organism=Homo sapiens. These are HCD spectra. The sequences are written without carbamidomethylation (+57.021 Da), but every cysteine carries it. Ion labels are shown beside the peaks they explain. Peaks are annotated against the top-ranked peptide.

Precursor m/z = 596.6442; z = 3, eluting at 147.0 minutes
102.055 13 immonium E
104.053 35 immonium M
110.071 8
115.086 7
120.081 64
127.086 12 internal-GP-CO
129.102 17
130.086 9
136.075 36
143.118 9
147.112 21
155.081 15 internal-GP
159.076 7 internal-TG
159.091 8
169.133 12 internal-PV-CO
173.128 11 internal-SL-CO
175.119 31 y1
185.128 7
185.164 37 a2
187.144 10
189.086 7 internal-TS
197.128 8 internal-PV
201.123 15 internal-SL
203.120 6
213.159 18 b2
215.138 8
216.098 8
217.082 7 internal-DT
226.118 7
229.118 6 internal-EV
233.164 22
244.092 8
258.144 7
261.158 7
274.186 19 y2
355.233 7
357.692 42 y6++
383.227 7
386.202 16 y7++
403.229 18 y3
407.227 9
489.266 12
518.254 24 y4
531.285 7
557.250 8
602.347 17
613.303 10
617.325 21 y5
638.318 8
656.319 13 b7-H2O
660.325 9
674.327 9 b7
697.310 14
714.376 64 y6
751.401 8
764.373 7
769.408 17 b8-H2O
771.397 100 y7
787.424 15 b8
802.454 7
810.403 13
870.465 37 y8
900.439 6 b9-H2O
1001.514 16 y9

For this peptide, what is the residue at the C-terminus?
R, arginine.

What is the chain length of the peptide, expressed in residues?
Number of residues: 17.

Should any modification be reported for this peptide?
No modification to report.

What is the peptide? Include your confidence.
IVDTGTSLMVGPVDEVR - 99%